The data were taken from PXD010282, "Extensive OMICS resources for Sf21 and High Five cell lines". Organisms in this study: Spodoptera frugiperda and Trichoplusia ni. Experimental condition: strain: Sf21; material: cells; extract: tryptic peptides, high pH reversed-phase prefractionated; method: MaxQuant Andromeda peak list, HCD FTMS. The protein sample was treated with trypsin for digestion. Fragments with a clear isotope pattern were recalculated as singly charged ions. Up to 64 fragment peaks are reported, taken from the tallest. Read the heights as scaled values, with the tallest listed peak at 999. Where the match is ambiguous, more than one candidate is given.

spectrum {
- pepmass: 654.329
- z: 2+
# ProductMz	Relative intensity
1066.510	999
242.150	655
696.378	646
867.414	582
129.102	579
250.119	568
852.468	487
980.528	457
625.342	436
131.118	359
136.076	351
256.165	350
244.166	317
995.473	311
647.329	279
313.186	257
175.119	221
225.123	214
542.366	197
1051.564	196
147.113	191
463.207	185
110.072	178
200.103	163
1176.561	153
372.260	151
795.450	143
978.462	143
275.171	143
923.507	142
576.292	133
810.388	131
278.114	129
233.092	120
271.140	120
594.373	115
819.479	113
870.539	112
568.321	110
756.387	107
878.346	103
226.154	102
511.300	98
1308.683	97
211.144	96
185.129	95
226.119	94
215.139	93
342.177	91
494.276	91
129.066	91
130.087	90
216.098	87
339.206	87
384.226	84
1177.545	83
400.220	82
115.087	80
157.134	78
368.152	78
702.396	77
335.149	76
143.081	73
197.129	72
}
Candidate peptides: {"IQAQGYAIQC(+57.02)R": "99%"}
Elemental formula: C55H90N18O17S | Calculated mass: 1306.6452 Da | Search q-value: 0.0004 | Neutral mass: 1306.643 Da | Residues the ladder does not order: I1-Q2
Marked peaks: y1 (175.119); y2 (335.149); y3 (463.207); y4 (576.292); y5 (647.329); y6 (810.388); y7 (867.414); y8 (995.473); y9 (1066.510); b2 (242.150); b3 (313.186); y10-NH3 (1177.545); b2-NH3 (225.123); Y immonium (136.076)